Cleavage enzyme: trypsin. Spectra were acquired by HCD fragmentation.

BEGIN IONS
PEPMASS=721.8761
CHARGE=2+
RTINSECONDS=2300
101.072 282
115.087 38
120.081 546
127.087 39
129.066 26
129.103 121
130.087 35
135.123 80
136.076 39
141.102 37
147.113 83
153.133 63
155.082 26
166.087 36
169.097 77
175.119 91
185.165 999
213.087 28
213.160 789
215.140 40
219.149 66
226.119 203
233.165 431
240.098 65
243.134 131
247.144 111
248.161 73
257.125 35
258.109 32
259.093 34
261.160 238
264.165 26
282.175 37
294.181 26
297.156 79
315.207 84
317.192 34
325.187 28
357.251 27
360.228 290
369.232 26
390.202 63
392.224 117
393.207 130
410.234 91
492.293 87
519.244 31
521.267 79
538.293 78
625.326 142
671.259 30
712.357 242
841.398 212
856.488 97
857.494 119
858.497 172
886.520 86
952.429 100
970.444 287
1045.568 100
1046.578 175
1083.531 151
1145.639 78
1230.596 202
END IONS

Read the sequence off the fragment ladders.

The uncharged mass of the precursor at m/z 721.8761 (2+) is 1441.738 Da.

In the y series, reading runs from the C-terminus and begins at water plus a proton (19.018):
y1 153.133: +134.115 = K(+6.02)
y2 282.175: +129.042 = E
y3 410.234: +128.059 = Q
y4 538.293: +128.059 = Q
y5 625.326: +87.033 = S
y6 712.357: +87.031 = S
y7 841.398: +129.041 = E
y8 970.444: +129.046 = E
y9 1083.531: +113.087 = L/I
y10 1230.596: +147.065 = F
Remainder from the last y ion to MH+: 212.15 = a gap that may be L/I + V (this step gives no order)

b series, read from the N-terminus, beginning at a proton (1.007):
b2 213.160: +212.153 = a gap that may be L/I + V (this step gives no order)
b3 360.228: +147.068 = F

Combined: <212.153>FLEESSQQEK[Label:13C(6)]. These steps give only the mass of each gap. Leu and Ile weigh the same, so both are written L.

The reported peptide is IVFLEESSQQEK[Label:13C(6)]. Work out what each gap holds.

212.153 = IV (calculated 212.152)
The whole peptide comes to 1441.740 Da, against 1441.738 measured.

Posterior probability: 99%
Marked peaks:
185.165 a2
213.160 b2
120.081 immonium F
233.165 int FL-CO
360.228 b3
970.444 y8
101.072 immonium Q
712.357 y6
261.160 int FL
841.398 y7
1230.596 y10
1083.531 y9
625.326 y5
243.134 int LE
393.207 y3-NH3
392.224 y3-H2O
247.144 int VF
952.429 y8-H2O
410.234 y3
135.123 y1-H2O
521.267 y4-NH3
538.293 y4
219.149 int VF-CO
240.098 int QE-H2O
390.202 int FLE
153.133 y1
215.140 int LE-CO
282.175 y2
257.125 int QQ
259.093 int EE
258.109 int QE
519.244 int FLEE
264.165 y2-H2O